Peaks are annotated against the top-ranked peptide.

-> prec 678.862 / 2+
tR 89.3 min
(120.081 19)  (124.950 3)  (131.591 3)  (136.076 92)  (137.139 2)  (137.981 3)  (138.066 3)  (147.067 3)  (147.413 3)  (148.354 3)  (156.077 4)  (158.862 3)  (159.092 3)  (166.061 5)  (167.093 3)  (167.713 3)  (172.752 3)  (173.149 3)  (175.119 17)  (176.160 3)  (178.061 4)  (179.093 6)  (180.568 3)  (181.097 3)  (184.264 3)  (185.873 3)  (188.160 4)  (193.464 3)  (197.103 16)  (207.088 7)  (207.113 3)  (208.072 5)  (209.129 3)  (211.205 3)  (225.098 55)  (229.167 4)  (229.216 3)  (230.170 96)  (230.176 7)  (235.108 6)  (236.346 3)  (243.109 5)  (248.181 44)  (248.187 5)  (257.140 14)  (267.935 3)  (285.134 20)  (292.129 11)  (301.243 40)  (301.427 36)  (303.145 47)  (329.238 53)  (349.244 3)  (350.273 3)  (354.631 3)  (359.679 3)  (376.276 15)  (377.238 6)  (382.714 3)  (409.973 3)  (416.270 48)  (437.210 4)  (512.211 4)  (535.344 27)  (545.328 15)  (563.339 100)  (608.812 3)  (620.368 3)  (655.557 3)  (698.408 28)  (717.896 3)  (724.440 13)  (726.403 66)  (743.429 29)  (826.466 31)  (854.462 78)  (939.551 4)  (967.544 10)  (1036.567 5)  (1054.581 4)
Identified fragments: 303.145 is y(2)+ +HF; 329.238 is b(1)+ +[+229.1629]-V; 416.270 is b(2)+ +S; 563.339 is b(3)+ +F; 726.403 is b(4)+ +Y; 854.462 is b(5)+ +Q; 967.544 is b(6)+ +L; 1054.581 is b(7)+ +S; 285.134 is y(2)-H2O+; 545.328 is b(3)-H2O+; 1036.567 is b(7)-H2O+; 301.243 is a(1)+; 535.344 is a(3)+; 698.408 is a(4)+; 826.466 is a(5)+; 939.551 is a(6)+; 197.103 is internal SH-CO; 207.088 is internal SH-H2O; 207.113 is internal SF-CO; 225.098 is internal SH; 235.108 is internal SF; 292.129 is internal YQ; 120.081 is Imm-F; 136.076 is Imm-Y; 230.170 is tag ion
Proposed sequence: [+229.1629]-VSFYQLSHF
Certainty: high
Calculated mass: 1355.7077 Da; Matched intensity: 73%; Backbone bonds with an ion: 7 of 8; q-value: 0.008; Taxon: Mus musculus; Precursor neutral mass: 1355.709 Da; Order not shown by the fragments: H8-F9

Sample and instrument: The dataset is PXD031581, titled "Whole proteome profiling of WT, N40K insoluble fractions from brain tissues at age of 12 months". This one is from Mus musculus. Sample details: run type: fraction series; material: hippocampus; time: 12 months of age; extract: RIPA-insoluble fraction (8 M urea, 2% SDS); tmt mix: wild type and N40K transgenic; fraction: 28. Cleavage enzyme: trypsin. Acquisition details: instrument Q Exactive HF, fragmentation HCD.